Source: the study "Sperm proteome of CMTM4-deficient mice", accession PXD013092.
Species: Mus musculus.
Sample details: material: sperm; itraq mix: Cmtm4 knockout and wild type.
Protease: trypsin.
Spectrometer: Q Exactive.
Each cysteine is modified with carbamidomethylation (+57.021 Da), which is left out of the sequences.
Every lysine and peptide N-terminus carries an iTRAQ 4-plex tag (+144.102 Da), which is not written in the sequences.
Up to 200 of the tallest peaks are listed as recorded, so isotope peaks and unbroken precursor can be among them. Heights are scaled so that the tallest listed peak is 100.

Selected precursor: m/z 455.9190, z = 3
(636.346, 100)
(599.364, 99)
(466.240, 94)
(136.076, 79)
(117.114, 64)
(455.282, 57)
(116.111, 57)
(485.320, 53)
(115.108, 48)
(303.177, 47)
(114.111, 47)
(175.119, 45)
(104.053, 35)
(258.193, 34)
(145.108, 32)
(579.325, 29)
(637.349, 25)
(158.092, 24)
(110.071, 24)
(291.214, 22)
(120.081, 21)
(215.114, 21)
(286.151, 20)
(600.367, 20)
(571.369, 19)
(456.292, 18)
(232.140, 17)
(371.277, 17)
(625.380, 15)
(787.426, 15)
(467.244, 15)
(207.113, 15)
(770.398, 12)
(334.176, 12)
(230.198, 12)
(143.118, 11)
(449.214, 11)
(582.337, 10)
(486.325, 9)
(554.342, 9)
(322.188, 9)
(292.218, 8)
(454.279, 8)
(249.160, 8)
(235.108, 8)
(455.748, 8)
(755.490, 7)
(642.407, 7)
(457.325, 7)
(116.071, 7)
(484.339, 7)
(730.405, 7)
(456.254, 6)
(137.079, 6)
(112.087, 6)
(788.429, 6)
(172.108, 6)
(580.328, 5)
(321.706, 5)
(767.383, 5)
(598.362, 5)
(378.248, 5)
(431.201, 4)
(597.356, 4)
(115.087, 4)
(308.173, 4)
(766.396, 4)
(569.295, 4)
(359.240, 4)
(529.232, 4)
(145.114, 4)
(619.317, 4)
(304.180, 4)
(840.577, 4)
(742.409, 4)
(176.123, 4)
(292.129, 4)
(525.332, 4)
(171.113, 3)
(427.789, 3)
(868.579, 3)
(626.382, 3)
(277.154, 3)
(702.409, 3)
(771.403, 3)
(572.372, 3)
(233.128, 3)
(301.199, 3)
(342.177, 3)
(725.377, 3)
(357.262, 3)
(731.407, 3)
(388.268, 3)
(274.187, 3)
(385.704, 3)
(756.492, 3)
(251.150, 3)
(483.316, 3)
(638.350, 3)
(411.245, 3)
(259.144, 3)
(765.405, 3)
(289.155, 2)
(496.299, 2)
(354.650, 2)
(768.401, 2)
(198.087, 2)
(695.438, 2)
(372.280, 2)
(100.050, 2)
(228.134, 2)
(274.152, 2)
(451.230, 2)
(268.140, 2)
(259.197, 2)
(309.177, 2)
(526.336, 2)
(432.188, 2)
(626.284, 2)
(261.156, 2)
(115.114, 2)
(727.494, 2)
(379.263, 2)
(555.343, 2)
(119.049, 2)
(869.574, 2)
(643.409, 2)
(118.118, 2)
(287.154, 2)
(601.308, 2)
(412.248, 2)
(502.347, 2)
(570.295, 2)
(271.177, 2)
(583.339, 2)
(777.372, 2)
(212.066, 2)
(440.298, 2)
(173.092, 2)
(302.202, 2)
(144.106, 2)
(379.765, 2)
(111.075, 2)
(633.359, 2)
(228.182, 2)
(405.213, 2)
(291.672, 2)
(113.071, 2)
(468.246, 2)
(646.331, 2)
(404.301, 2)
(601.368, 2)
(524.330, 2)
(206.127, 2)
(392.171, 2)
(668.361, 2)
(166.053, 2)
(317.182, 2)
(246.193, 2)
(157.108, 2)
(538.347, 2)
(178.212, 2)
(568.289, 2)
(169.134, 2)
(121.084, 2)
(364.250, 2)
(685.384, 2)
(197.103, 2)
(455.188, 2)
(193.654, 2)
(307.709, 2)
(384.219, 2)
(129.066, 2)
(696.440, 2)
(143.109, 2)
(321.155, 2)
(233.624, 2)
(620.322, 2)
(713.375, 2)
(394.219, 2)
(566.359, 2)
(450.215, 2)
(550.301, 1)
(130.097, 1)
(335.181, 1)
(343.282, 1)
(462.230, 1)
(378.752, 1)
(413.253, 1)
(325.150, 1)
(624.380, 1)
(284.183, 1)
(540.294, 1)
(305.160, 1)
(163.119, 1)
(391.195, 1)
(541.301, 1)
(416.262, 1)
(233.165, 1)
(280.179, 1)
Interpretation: ILNNMGLYAGR
Posterior probability: 0.99
Mods: only the fixed ones | Chemical formula: C57[13C]3H100N17[15N]O16S | Explained intensity: 72% | Cleavages seen: 10 of 10 | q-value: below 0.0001 | Observed mass: 1364.735 Da | Order not fixed by the main ion series: none
Labelled peaks: 175.119 = y1+; 232.140 = y2+; 303.177 = y3+; 466.240 = y4+; 233.624 = y4++; 579.325 = y5+; 636.346 = y6+; 767.383 = y7+; 258.193 = b1+; 371.277 = b2+; 485.320 = b3+; 599.364 = b4+; 730.405 = b5+; 787.426 = b6+; 157.108 = y1-H2O+; 158.092 = y1-NH3+; 215.114 = y2-NH3+; 286.151 = y3-NH3+; 449.214 = y4-NH3+; 619.317 = y6-NH3+; 582.337 = b4-NH3+; 713.375 = b5-NH3+; 770.398 = b6-NH3+; 230.198 = a1+; 343.282 = a2+; 571.369 = a4+; 702.409 = a5+; 129.066 = AG internal; 143.118 = GL-CO internal; 171.113 = GL internal; 207.113 = YA-CO internal; 228.134 = LN internal; 235.108 = YA internal; 249.160 = LY-CO internal; 277.154 = LY internal; 292.129 = YAG internal; 334.176 = GLY internal; 342.177 = LNN internal; 405.213 = GLYA internal; 104.053 = immonium M; 112.087 = immonium R-NH3; 136.076 = immonium Y; 145.108 = intact tag; 114.111 = reporter; 115.108 = reporter; 115.114 = reporter; 116.111 = reporter; 117.114 = reporter; 118.118 = reporter isotope; 137.079 = immonium Y isotope; 176.123 = y1+ isotope; 259.197 = b1+ isotope; 287.154 = y3-NH3+ isotope; 304.180 = y3+ isotope; 335.181 = GLY internal isotope; 372.280 = b2+ isotope; 450.215 = y4-NH3+ isotope; 467.244 = y4+ isotope; 468.246 = y4+ 2nd isotope; 486.325 = b3+ isotope; 572.372 = a4+ isotope; 580.328 = y5+ isotope; 583.339 = b4-NH3+ isotope; 600.367 = b4+ isotope; 601.368 = b4+ 2nd isotope; 620.322 = y6-NH3+ isotope; 637.349 = y6+ isotope; 638.350 = y6+ 2nd isotope; 731.407 = b5+ isotope; 771.403 = b6-NH3+ isotope; 788.429 = b6+ isotope